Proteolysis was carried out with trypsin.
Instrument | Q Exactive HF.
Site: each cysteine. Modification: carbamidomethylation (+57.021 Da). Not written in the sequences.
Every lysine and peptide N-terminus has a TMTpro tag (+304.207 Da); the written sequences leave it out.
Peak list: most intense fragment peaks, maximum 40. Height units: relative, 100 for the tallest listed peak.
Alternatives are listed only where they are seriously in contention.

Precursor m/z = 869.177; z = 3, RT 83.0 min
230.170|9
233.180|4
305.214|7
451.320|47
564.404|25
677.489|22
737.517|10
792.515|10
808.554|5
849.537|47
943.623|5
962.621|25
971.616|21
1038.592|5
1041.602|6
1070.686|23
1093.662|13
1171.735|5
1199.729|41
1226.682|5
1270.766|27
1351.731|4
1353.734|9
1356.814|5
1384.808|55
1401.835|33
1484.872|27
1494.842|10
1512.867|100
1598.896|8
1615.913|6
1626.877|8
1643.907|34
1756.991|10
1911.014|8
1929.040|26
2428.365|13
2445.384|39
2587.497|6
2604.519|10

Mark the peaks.
mz,ion
305.214,whole tag
451.320,y1
564.404,y2
677.489,y3
737.517,b1
792.515,y4
808.554,b2
849.537,y5
943.623,a3
962.621,y6
971.616,b3
1070.686,b4
1093.662,y7
1171.735,a5
1199.729,b5
1270.766,b6
1356.814,a7
1384.808,b7
1484.872,a8
1512.867,b8
1615.913,a9
1626.877,b9-NH3
1643.907,b9
1756.991,b10
1911.014,b12-H2O
1929.040,b12

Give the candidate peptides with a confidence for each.
KAYVEANQMLGDLIK - confident, 99%

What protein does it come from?
Pyruvate carboxylase, mitochondrial (Pc, P52873), residues 892 to 906.

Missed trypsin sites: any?
Yes: after K1 (1 in all).

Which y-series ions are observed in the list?
y1, y2, y3, y4, y5, y6 and y7.